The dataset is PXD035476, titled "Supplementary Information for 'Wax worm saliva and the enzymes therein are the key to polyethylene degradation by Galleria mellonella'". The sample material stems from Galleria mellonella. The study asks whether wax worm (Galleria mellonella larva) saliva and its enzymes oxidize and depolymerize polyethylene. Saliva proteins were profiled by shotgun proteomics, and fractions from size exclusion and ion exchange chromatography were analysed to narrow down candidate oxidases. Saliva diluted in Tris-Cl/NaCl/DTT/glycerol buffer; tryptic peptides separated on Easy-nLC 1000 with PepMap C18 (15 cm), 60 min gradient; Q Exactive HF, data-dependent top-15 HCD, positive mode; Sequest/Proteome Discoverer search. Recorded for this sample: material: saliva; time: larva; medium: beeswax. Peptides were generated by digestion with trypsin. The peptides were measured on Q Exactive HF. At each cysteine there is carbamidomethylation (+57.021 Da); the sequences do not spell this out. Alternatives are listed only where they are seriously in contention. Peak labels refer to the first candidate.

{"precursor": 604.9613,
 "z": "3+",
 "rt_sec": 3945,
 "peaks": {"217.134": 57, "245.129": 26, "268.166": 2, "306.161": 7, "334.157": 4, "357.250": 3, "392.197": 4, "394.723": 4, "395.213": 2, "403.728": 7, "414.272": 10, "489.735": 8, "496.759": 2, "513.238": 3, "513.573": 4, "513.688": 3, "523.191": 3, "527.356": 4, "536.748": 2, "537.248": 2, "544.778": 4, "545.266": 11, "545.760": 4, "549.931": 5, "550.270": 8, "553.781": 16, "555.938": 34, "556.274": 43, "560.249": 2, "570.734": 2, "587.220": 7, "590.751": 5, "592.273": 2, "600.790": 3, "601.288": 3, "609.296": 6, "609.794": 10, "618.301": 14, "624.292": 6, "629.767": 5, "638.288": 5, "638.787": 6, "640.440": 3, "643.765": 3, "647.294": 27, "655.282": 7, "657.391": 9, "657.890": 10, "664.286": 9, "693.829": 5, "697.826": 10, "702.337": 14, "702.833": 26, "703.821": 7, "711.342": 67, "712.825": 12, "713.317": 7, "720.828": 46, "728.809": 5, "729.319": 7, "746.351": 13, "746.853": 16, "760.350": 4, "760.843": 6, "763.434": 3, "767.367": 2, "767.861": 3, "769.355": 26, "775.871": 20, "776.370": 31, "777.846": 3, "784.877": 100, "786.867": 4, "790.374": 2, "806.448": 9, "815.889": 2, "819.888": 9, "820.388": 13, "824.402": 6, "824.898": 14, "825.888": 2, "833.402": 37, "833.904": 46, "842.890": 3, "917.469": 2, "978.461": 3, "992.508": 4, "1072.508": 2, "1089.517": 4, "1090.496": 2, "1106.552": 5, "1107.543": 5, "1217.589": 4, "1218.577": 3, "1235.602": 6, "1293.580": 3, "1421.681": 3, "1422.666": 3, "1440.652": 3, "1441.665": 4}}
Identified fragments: none
Candidate: unassigned
Measured neutral mass: 1811.862 Da